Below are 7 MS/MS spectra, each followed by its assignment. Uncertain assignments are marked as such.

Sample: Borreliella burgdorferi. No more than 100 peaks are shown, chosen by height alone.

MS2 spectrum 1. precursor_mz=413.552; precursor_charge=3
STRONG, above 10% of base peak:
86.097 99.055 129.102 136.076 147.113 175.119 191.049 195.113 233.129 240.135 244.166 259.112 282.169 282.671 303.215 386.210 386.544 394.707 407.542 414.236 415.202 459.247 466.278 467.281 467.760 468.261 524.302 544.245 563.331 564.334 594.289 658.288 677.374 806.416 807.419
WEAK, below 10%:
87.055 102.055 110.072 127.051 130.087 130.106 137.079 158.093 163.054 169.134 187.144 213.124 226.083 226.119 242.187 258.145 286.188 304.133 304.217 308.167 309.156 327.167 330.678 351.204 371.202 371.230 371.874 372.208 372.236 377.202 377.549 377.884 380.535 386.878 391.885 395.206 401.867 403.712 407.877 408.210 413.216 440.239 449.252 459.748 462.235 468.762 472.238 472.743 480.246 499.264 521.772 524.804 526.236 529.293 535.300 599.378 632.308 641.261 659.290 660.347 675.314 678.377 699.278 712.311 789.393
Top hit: [Acetyl]-M[Oxidation]IKENPYKR isolated at M+2
Estimated confidence: very likely
Elemental formula: C54H89N15O16S
Monoisotopic mass: 1235.6332 Da
Intensity explained: 51%
Assignments: y1+ = 175.119, y2+ = 303.215, y3+ = 466.278, y4+ = 563.331, y4++ = 282.169, y5+ = 677.374, y6+ = 806.416, y6++ = 403.712, y7++ = 467.760, y8++ = 524.302, y1-NH3+ = 158.093, y2-NH3+ = 286.188, y3-NH3+ = 449.252, y5-NH3+ = 660.347, y5-NH3++ = 330.678, y6-NH3+ = 789.393, y6-H2O++ = 394.707, y7-NH3++ = 459.247, KE-H2O internal = 240.135, IK internal = 242.187, KE internal = 258.145, IKE internal = 371.230, L/I immonium = 86.097, N immonium = 87.055, E immonium = 102.055, Y immonium = 136.076, Y immonium 13C = 137.079, y4++ 13C = 282.671, y2+ 13C = 304.217, y6-H2O++ 13C = 395.206, y7-NH3++ 13C = 459.748, y3+ 13C = 467.281, y7++ 13C = 468.261, y7++ 13C2 = 468.762, y8++ 13C = 524.804, y4+ 13C = 564.334, y5+ 13C = 678.377, y6+ 13C = 807.419

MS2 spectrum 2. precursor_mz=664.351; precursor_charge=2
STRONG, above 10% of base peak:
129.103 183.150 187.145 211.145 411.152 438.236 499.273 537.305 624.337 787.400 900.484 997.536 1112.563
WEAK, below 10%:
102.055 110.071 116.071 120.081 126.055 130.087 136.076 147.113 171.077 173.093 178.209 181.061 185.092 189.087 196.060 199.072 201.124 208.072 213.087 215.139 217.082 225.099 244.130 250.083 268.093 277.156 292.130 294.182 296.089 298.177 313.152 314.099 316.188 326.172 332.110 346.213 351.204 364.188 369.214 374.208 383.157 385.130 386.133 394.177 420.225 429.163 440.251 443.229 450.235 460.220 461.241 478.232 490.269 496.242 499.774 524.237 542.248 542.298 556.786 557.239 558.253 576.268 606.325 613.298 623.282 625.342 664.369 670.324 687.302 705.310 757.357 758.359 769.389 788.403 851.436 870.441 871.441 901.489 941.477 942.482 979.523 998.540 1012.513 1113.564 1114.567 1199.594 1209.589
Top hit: not identified

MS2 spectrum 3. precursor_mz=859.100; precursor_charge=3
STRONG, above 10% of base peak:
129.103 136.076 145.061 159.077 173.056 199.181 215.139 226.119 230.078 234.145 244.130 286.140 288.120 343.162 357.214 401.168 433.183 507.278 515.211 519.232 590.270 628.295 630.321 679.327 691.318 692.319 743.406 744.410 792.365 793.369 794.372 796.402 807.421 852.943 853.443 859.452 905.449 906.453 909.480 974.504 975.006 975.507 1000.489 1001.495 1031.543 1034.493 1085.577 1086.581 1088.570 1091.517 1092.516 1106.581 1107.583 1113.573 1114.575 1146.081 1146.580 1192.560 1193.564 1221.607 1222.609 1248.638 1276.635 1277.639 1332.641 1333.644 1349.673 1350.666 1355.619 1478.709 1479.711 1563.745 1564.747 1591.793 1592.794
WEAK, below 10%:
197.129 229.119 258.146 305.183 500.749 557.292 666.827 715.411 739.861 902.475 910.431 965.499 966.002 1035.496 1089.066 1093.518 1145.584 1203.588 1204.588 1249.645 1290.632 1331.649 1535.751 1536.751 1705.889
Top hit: [Acetyl]-EIDN[Deamidated]IGSVILEQDGNKKGDTTASK
Estimated confidence: toss-up
Lower-ranked matches: [Acetyl]-EIDNIGSVILEQDGNKKGDTTASK isolated at M+1 [long shot]
Assignments for the first candidate: y2+ = 234.145, y3+ = 305.183, y5+ = 507.278, y7+ = 679.327, y8+ = 807.421, y11+ = 1106.581, y12+ = 1221.607, y13+ = 1349.673, y14+ = 1478.709, y14++ = 739.861, y15+ = 1591.793, y15++ = 796.402, y16++ = 852.943, y17++ = 902.475, y19++ = 974.504, y21++ = 1088.570, y1-H2O+ = 129.103, y10-H2O+ = 1031.543, y12-H2O+ = 1203.588, y12-NH3+ = 1204.588, y13-H2O+ = 1331.649, y13-NH3+ = 1332.641, y13-NH3++ = 666.827, y19-H2O++ = 965.499, GSV-H2O internal = 226.119, GSV internal = 244.130, IGS internal = 258.146, N[Deamidated]IG internal = 286.140, IGSV internal = 357.214, DN[Deamidated]IG internal = 401.168, y16++ 13C = 853.443, y19-H2O++ 13C = 966.002, y19++ 13C = 975.006, y19++ 13C2 = 975.507, y21++ 13C = 1089.066, y11+ 13C = 1107.583, y12+ 13C = 1222.609, y13-NH3+ 13C = 1333.644, y13+ 13C = 1350.666, y14+ 13C = 1479.711, y15+ 13C = 1592.794

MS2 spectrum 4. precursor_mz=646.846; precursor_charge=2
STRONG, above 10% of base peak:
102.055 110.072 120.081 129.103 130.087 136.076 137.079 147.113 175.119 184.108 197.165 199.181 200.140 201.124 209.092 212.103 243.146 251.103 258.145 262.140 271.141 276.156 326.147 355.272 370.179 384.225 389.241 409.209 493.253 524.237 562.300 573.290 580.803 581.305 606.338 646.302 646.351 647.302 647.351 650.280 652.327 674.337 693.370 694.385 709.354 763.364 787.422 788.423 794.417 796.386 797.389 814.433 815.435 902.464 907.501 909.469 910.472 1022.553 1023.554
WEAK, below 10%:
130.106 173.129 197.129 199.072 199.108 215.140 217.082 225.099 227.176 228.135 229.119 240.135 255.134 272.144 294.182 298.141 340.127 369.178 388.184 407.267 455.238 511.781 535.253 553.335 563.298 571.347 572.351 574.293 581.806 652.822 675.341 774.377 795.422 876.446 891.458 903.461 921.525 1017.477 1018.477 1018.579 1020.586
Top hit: [Acetyl]-GGIILSGKDFDK isolated at M+1
Estimated confidence: very likely
Elemental formula: C58H94N14O19
Monoisotopic mass: 1290.6820 Da
Intensity explained: 34%
Assignments: y1+ = 147.113, y2+ = 262.140, y3+ = 409.209, y4+ = 524.237, y5+ = 652.327, y6+ = 709.354, y7+ = 796.386, y8+ = 909.469, y8++ = 455.238, y9+ = 1022.553, y9++ = 511.781, y1-H2O+ = 129.103, y1-NH3+ = 130.087, y8-H2O+ = 891.458, precursor++ = 646.351, LSG-H2O internal = 240.135, LSG internal = 258.145, SGKD internal = 388.184, F immonium = 120.081, y1-H2O+ 13C = 130.106, y7+ 13C = 797.389, y8+ 13C = 910.472, y9+ 13C = 1023.554

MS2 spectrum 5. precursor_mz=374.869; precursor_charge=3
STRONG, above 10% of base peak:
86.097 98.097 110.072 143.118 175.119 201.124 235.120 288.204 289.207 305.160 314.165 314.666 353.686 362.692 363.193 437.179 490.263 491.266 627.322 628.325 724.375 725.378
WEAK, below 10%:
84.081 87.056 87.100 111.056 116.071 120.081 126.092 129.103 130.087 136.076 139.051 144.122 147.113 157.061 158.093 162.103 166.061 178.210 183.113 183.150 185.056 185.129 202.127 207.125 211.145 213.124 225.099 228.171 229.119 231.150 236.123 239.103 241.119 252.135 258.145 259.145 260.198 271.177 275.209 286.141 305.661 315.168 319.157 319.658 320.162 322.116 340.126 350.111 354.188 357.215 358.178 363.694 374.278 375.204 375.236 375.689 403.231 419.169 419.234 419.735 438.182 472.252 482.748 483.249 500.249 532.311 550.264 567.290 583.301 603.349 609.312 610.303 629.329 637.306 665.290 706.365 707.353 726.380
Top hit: [Acetyl]-IEIFSDSLR isolated at M+1
Estimated confidence: very likely
Lower-ranked matches: [Acetyl]-IEIFSSDLR isolated at M+1 [long shot]
Elemental formula: C50H80N12O17
Monoisotopic mass: 1120.5764 Da
Intensity explained: 22%
Assignments for the first candidate: y1+ = 175.119, y2+ = 288.204, y4+ = 490.263, y1-NH3+ = 158.093, y2-NH3+ = 271.177, y4-H2O+ = 472.252, L/I immonium = 86.097, F immonium = 120.081, L/I immonium 13C = 87.100, y2+ 13C = 289.207, y4+ 13C = 491.266

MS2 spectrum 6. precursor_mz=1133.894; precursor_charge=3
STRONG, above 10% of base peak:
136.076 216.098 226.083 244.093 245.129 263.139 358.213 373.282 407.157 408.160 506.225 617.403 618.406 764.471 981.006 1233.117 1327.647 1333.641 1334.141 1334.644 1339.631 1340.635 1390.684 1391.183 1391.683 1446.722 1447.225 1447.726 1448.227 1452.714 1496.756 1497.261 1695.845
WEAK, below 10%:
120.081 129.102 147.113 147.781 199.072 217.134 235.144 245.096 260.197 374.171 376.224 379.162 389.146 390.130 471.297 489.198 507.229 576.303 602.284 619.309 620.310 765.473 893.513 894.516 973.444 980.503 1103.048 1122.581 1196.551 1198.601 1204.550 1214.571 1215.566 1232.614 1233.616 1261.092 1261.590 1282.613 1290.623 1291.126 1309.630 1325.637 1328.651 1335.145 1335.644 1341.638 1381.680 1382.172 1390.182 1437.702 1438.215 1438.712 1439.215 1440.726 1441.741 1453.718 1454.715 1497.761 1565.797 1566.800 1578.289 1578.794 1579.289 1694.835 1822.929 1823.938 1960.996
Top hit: NEYVLLSDFLEDHKELLGC[Carbamidomethyl]NN[Deamidated]EFPFLLK isolated at M+2
Estimated confidence: very likely
Elemental formula: C156H233N35O48S
Monoisotopic mass: 3396.6588 Da
Intensity explained: 83%
Assignments: y1+ = 147.113, y2+ = 260.197, y3+ = 373.282, y5+ = 617.403, y6+ = 764.471, y7+ = 893.513, y9+ = 1122.581, y10+ = 1282.613, y11+ = 1339.631, y12+ = 1452.714, y13+ = 1565.797, y14+ = 1694.835, y15+ = 1822.929, y16++ = 980.503, y20++ = 1232.614, y22++ = 1333.641, y23++ = 1390.182, y24++ = 1446.722, b2+ = 244.093, b3+ = 407.157, b4+ = 506.225, b5+ = 619.309, y1-H2O+ = 129.102, y23-NH3++ = 1381.680, y24-H2O++ = 1437.702, b2-H2O+ = 226.083, b3-H2O+ = 389.146, b3-NH3+ = 390.130, b4-NH3+ = 489.198, b5-NH3+ = 602.284, a2+ = 216.098, a3+ = 379.162, FP-CO internal = 217.134, YV-CO internal = 235.144, FP internal = 245.129, YV internal = 263.139, PFL internal = 358.213, EFP internal = 374.171, YVL internal = 376.224, PFLL internal = 471.297, F immonium = 120.081, Y immonium = 136.076, b2+ 13C = 245.096, b3+ 13C = 408.160, b4+ 13C = 507.229, y5+ 13C = 618.406, b5+ 13C = 620.310, y6+ 13C = 765.473, y7+ 13C = 894.516, y16++ 13C = 981.006, y20++ 13C = 1233.117, y20++ 13C2 = 1233.616, y22++ 13C = 1334.141, y22++ 13C2 = 1334.644, y22++ 13C3 = 1335.145, y11+ 13C = 1340.635, y11+ 13C2 = 1341.638, y23-NH3++ 13C = 1382.172, y23++ 13C = 1390.684, y23++ 13C2 = 1391.183, y23++ 13C3 = 1391.683, y24-H2O++ 13C = 1438.215, y24-H2O++ 13C2 = 1438.712, y24-H2O++ 13C3 = 1439.215, y24++ 13C = 1447.225, y24++ 13C2 = 1447.726, y24++ 13C3 = 1448.227, y12+ 13C = 1453.718, y12+ 13C2 = 1454.715, y13+ 13C = 1566.800, y14+ 13C = 1695.845, y15+ 13C = 1823.938

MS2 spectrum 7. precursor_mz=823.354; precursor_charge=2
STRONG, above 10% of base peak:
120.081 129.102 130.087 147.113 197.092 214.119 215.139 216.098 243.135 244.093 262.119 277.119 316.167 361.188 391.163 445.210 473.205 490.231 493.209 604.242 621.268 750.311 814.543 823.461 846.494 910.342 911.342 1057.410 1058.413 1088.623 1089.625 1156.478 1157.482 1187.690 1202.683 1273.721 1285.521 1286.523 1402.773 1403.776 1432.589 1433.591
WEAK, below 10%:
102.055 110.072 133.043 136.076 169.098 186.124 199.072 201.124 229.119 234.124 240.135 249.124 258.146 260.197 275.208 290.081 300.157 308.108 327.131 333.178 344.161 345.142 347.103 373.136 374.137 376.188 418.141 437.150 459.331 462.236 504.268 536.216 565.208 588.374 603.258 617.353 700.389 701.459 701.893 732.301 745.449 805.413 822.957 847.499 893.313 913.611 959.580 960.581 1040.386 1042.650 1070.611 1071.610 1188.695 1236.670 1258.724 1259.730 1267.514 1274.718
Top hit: VNFEVFC[Carbamidomethyl]EQC[Carbamidomethyl]GEK
Estimated confidence: near certain
Elemental formula: C70H104N18O24S2
Monoisotopic mass: 1644.6912 Da
Intensity explained: 67%
Assignments: y1+ = 147.113, y3+ = 333.178, y4+ = 493.209, y5+ = 621.268, y6+ = 750.311, y7+ = 910.342, y8+ = 1057.410, y9+ = 1156.478, y10+ = 1285.521, y11+ = 1432.589, b2+ = 214.119, b3+ = 361.188, b4+ = 490.231, y1-H2O+ = 129.102, y1-NH3+ = 130.087, y2-H2O+ = 258.146, y5-H2O+ = 603.258, y5-NH3+ = 604.242, y6-H2O+ = 732.301, y7-NH3+ = 893.313, y8-NH3+ = 1040.386, y10-H2O+ = 1267.514, b2-NH3+ = 197.092, b3-NH3+ = 344.161, b4-NH3+ = 473.205, a2+ = 186.124, a4+ = 462.236, EV-CO internal = 201.124, EV internal = 229.119, NF-CO internal = 234.124, FE-CO internal = 249.124, NF internal = 262.119, FE internal = 277.119, C[Carbamidomethyl]E internal = 290.081, FC[Carbamidomethyl] internal = 308.108, C[Carbamidomethyl]GE internal = 347.103, FEV internal = 376.188, NFE internal = 391.163, C[Carbamidomethyl]EQ internal = 418.141, FC[Carbamidomethyl]E internal = 437.150, EVFC[Carbamidomethyl] internal = 536.216, FC[Carbamidomethyl]EQ internal = 565.208, E immonium = 102.055, F immonium = 120.081, C(cam) immonium = 133.043, y7+ 13C = 911.342, y8+ 13C = 1058.413, y9+ 13C = 1157.482, y10+ 13C = 1286.523, y11+ 13C = 1433.591